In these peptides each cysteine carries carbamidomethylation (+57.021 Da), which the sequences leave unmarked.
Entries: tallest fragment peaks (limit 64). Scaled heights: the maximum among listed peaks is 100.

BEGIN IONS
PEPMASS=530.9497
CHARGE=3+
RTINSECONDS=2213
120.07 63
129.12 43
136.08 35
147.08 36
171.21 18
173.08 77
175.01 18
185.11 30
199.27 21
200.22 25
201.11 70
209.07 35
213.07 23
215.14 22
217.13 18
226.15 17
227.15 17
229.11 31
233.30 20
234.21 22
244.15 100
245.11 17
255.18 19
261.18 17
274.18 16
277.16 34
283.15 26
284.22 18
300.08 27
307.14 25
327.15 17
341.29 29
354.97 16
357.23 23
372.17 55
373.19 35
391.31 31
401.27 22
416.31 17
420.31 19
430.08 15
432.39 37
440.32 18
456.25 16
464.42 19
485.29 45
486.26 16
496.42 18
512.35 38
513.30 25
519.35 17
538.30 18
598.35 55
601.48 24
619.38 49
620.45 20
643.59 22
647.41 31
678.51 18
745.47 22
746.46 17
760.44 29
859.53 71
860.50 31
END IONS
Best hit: AHYILM[Oxidation]NIEVFPK
ID confidence: 99%
PTMs: oxidation on M6; Formula: C75H115N17O19S; Theoretical neutral mass: 1589.8276 Da; Precursor mass error: -0.2 ppm; Cleavages seen: 11 of 12; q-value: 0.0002; Neutral mass: 1589.827 Da; Order not shown by the fragments: E9-V10
Interpreted peaks: 147.08 -> y(1); 244.15 -> y(2); 391.31 -> y(3); 619.38 -> y(5); 760.44 -> y(12)(2+); 209.07 -> b(2); 372.17 -> b(3); 485.29 -> b(4); 598.35 -> b(5); 745.47 -> b(6); 859.53 -> b(7); 129.12 -> y(1)-H2O; 226.15 -> y(2)-H2O; 227.15 -> y(2)-NH3; 120.07 -> immonium F; 136.08 -> immonium Y; 486.26 -> b(4) iso1; 620.45 -> y(5) iso1; 860.50 -> b(7) iso1

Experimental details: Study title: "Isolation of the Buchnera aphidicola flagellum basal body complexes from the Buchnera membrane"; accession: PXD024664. Sample species: Buchnera aphidicola str. APS (Acyrthosiphon pisum). The sample: strain: APS (symbiont of Acyrthosiphon pisum); material: Buchnera cells isolated from pea aphids; host: Acyrthosiphon pisum line LSR1, 4th instar. The sample was digested using trypsin. Recorded on Orbitrap Fusion. Low-resolution MS/MS; allow 0.5 m/z on fragment masses.